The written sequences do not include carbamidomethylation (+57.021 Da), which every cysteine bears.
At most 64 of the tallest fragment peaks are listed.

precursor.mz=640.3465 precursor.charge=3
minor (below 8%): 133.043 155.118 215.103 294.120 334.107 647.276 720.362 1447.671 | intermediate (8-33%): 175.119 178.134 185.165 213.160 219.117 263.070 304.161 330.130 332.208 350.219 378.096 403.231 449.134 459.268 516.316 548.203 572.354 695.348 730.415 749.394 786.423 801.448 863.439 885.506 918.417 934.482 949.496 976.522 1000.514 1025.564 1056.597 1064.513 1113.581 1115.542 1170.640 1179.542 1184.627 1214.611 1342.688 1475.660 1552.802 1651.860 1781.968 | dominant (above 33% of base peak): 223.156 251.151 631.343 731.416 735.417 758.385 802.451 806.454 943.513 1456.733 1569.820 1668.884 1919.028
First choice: HIVINGDNLHAYLGVQR
Match confidence: 0.99
Mods: none; Calculated mass: 1918.0173 Da; Cleavages seen: 13 of 16; Observed mass: 1918.018 Da; Order taken from the database: G6-D7, G14-Q16
Labelled peaks: 175.119 [y1] | 185.165 [internal-IV-CO] | 213.160 [internal-IV] | 223.156 [a2] | 251.151 [b2] | 332.208 [b3-H2O] | 350.219 [b3] | 459.268 [y4] | 572.354 [y5] | 720.362 [y13-NH3++] | 735.417 [y6] | 749.394 [b7] | 806.454 [y7] | 863.439 [b8] | 943.513 [y8] | 976.522 [b9] | 1056.597 [y9] | 1113.581 [b10] | 1170.640 [y10] | 1184.627 [b11] | 1342.688 [y12] | 1456.733 [y13] | 1552.802 [y14-NH3] | 1569.820 [y14] | 1651.860 [y15-NH3] | 1668.884 [y15] | 1781.968 [y16] | 1919.028 [precursor]

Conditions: Derived from Enterobacter cloacae. Conditions of this sample: strain: ATCC 23355; material: cell lysate; extract: streptavidin enrichment of click-labelled proteins. Proteolysis: trypsin. Run on Q Exactive Plus. Peaks come from MaxQuant's processed lists, in which most multiply charged fragments are given as 1+.